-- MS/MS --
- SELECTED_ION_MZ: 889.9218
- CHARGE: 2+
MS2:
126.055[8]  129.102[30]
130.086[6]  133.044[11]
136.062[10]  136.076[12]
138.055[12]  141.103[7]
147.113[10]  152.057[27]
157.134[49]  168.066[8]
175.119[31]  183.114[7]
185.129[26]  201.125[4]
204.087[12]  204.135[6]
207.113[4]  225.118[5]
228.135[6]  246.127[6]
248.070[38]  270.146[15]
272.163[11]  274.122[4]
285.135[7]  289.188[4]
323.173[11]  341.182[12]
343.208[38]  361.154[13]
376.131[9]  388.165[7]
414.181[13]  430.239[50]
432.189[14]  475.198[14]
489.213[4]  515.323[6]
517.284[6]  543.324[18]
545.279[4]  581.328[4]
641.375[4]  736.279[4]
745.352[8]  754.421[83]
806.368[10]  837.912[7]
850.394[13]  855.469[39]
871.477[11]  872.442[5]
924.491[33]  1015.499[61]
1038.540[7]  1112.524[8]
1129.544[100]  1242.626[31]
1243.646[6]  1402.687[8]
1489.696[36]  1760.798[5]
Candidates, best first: unidentified
Precursor neutral mass: 1777.829 Da

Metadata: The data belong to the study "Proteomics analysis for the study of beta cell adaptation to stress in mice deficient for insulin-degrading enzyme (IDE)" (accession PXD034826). This sample is of Mus musculus origin. Sample details: strain: NOD; material: pancreatic islets. Digestion protease: trypsin. Instrument | timsTOF. Fragment peaks have been charge-reduced to 1+ wherever their charge could be determined.